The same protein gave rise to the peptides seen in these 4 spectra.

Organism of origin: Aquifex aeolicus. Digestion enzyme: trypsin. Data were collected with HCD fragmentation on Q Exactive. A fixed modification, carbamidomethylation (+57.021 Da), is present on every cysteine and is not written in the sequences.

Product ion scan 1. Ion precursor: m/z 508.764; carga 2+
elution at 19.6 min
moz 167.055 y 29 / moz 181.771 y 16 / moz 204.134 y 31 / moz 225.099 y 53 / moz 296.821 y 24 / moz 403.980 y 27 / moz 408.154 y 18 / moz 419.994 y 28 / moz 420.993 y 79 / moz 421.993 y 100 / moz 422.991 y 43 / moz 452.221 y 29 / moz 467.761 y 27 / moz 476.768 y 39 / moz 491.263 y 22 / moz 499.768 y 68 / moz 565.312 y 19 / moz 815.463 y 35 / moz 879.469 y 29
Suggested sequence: HSQVITM[Oxidation]GK (very strong)
Interpreted peaks:
y2	204.134
b2	225.099
b4	452.221
prec-CH4SO++	476.768
prec-H2O++	499.768
b5	565.312
y8-CH4SO	815.463
y8	879.469

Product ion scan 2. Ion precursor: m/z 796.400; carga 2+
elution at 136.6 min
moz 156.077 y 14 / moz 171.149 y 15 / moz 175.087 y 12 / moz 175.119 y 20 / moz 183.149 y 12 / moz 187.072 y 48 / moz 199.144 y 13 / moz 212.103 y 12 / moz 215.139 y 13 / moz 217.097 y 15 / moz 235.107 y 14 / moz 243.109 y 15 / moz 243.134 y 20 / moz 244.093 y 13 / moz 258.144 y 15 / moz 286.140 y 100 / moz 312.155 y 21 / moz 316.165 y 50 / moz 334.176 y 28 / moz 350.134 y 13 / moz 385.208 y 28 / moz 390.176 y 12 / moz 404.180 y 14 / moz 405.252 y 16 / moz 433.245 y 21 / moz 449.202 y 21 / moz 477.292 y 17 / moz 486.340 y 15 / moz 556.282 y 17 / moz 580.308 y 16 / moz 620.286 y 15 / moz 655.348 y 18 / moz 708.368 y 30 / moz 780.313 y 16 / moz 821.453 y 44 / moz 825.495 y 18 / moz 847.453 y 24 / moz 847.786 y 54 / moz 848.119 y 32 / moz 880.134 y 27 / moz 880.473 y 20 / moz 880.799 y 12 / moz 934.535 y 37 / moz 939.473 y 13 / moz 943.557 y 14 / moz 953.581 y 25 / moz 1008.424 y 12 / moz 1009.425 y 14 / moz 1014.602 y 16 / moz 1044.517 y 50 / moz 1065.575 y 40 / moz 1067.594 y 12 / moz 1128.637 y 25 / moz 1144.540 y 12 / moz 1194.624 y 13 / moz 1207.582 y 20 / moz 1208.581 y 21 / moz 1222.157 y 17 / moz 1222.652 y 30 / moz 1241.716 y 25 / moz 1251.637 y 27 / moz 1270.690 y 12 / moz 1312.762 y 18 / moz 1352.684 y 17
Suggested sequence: GEVVYPDVIMVFHS (strong)
Interpreted peaks:
b2	187.072
y2	243.109
a3	258.144
b3	286.140
internal PDV	312.155
b4	385.208
y3	390.176
internal PDVIM	556.282
y5	620.286
internal PDVIMV	655.348
y9	1044.517
y10	1207.582
y10 isotope	1208.581

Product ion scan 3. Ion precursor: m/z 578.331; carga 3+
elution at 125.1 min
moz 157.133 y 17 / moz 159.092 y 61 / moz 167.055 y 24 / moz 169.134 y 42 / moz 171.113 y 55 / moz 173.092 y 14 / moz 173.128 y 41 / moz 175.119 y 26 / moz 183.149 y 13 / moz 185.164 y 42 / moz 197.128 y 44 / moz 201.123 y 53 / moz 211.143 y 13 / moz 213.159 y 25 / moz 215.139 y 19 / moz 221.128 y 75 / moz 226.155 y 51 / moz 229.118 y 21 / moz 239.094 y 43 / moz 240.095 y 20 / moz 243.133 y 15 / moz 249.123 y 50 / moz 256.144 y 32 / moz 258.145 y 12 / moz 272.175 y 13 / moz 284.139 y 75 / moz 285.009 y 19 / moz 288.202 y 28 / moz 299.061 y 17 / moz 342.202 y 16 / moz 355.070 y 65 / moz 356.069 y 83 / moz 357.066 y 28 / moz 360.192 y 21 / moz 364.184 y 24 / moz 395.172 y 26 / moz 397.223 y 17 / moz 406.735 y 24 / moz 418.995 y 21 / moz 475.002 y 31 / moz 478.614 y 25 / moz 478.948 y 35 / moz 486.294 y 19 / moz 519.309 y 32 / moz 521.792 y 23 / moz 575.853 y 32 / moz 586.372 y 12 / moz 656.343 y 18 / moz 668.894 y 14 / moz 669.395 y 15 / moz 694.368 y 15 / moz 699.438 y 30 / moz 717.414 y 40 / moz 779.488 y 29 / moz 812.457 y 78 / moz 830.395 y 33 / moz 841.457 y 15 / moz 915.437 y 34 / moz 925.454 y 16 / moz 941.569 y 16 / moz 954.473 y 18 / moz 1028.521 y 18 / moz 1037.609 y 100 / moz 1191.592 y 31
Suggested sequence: GIEPWLPKPEAVLQR (very strong)
Interpreted peaks:
immonium W	159.092
b2	171.113
y1	175.119
internal PWL	397.223
y7++	406.735
y12+++	478.614
y12+++ isotope	478.948
y9++	519.309
y10++	575.853
y5	586.372
y11++	668.894
y11++ isotope	669.395
y12++	717.414
y7	812.457
y9	1037.609

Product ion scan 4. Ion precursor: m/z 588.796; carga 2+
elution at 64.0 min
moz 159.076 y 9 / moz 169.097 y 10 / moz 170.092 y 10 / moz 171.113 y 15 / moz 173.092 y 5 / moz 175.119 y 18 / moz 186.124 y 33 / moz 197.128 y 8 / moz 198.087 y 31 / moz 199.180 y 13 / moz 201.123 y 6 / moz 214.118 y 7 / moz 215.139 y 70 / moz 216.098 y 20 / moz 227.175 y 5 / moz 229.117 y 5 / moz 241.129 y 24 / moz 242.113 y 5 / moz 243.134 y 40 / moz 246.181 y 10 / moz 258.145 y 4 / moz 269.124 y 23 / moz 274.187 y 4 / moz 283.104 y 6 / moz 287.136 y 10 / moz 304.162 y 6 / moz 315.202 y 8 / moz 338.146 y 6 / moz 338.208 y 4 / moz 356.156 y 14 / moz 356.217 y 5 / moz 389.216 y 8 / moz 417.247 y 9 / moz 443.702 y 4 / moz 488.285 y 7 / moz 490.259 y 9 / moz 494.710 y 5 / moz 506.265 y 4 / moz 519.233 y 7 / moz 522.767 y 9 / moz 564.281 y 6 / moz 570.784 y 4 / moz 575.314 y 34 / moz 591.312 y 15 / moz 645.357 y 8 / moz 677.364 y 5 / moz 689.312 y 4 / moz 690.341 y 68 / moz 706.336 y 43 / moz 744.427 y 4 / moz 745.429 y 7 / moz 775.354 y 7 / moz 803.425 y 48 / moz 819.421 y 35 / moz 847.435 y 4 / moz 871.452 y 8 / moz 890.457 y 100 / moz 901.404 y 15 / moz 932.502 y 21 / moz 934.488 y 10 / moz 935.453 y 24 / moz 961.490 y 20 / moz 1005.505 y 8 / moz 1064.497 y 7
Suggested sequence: GGTASLDSAIER (very strong)
Interpreted peaks:
internal GT	159.076
internal TA	173.092
y1	175.119
b3-H2O	198.087
internal SL	201.123
internal IE-CO	215.139
b3	216.098
internal LD	229.117
internal IE	243.134
b4-H2O	269.124
b4	287.136
y2	304.162
b5-H2O	356.156
y3	417.247
y4	488.285
y10-H2O++	522.767
y5	575.314
b8	689.312
y6	690.341
y7	803.425
y8	890.457
y9	961.490

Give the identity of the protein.
Ferredoxin oxidoreductase gamma subunit (forG1, O67256).

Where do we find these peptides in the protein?
GEVVYPDVIMVFHS (69-82), HSQVITMGK (81-89), GGTASLDSAIER (184-195), GIEPWLPKPEAVLQR (226-240).

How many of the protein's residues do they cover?
A total of 48 of 241 residues (20%).